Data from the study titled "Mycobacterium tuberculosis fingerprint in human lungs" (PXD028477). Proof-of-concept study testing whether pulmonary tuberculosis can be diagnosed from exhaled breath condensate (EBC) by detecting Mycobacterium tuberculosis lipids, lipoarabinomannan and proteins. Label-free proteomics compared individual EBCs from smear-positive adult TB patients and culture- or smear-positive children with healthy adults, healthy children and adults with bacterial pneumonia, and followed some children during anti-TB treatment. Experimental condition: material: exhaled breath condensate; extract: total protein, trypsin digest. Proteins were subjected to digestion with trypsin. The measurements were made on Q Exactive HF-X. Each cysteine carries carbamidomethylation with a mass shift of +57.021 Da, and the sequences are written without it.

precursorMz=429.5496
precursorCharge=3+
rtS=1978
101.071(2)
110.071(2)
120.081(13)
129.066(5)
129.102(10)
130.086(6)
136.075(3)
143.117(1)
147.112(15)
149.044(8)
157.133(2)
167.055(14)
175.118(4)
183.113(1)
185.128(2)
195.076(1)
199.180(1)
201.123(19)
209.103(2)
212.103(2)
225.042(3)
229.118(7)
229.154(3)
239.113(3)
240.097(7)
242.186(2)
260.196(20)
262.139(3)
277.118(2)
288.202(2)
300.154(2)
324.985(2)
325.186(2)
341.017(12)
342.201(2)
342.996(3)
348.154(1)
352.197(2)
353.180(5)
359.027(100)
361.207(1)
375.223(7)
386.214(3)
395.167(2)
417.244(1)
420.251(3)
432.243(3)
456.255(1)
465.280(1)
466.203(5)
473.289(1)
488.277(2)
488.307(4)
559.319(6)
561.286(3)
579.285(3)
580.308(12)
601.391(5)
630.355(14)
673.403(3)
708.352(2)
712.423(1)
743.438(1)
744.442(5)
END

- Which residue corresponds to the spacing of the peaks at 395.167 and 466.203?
  A residue mass of 71.037, that of alanine (A), matches the observed gap of 71.036.

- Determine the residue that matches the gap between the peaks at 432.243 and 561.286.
  The gap equals 129.043 and corresponds to glutamate (E), which has a residue mass of 129.043.

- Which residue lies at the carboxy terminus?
  Residue: lysine (K).

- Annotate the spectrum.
  y1 +K = 147.112, y2 +D = 262.139, y3 +V = 361.207, y4 +A = 432.243, y5 +E = 561.286, y6 +F = 708.352, b2 +HA = 209.103, b4 +GE = 395.167, b5 +A = 466.203, b6 +L = 579.285, y1-H2O = 129.102, y1-NH3 = 130.086, immonium H = 110.071, immonium F = 120.081

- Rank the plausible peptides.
  HAGEALFEAVDK
Estimated probability: 99%

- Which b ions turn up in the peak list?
  b2, b4, b5 and b6.